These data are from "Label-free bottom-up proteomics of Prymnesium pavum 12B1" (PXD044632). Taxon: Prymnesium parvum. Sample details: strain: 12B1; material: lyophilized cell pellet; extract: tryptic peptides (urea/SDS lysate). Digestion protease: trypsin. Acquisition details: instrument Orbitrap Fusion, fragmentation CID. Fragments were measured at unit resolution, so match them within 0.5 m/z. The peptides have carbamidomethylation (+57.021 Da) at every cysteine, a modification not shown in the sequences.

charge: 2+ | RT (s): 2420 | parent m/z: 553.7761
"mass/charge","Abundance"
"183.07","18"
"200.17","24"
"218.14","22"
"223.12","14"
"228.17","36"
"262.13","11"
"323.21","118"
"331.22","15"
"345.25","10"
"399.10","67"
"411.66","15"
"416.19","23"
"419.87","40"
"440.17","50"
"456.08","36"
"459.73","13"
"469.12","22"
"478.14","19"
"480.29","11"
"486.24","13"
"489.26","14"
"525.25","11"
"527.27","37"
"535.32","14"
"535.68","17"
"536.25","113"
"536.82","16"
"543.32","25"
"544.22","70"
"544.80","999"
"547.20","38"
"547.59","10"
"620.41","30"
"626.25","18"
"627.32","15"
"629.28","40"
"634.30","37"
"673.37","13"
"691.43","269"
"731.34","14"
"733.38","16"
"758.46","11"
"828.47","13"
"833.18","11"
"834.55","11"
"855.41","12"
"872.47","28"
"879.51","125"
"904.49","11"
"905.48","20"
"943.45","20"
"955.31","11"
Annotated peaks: p-H2O²⁺ = 544.80, y7 = 691.43, y9 = 879.51, b4-NH3 = 399.10, y9²⁺ = 440.17, y5 = 547.20, y6 = 634.30, b2 = 228.17, b5-NH3 = 456.08, b9-NH3 = 872.47, b6-NH3 = 543.32, b4 = 416.19, y2 = 218.14
Proposed peptide: QVGMGSTDIAK - 99%
Modifications: none; Calculated mass: 1105.5438 Da; Precursor mass error: -5.5 ppm; Matched intensity: 66%; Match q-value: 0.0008; Measured neutral mass: 1105.538 Da; Residues the ladder does not order: Q1-V2, G3-M4, T7-I9, A10-K11